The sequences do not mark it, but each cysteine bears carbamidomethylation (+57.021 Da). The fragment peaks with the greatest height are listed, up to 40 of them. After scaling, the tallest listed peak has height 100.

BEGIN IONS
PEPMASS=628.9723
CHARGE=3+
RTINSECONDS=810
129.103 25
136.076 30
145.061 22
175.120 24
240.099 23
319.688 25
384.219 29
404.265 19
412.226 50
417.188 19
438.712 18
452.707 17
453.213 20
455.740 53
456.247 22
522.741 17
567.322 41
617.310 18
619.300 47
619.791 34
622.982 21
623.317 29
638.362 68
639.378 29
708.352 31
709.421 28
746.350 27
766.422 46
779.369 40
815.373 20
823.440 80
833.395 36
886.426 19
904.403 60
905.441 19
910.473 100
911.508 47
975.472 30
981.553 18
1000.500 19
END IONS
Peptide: GSSQKEESAASGGAAYTKR
Posterior probability: 99%
Intensity explained: 52% | Cleavages seen: 10 of 18 | Taxon: Homo sapiens | Precursor neutral mass: 1883.895 Da | Order not fixed by the main ion series: G1-S2, S3-S8, G13-A14, T17-K18
Peak identities:
175.120 → y1
404.265 → y3
567.322 → y4
638.362 → y5
319.688 → y5++
766.422 → y7
823.440 → y8
412.226 → y8++
910.473 → y9
455.740 → y9++
145.061 → b2
417.188 → b8++
904.403 → b9
452.707 → b9++
905.441 → y18-H2O++
522.741 → b11-H2O++
136.076 → Imm-Y

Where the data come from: Sample from Homo sapiens. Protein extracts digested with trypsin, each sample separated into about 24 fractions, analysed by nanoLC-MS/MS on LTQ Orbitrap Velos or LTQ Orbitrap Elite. Fragmentation = HCD.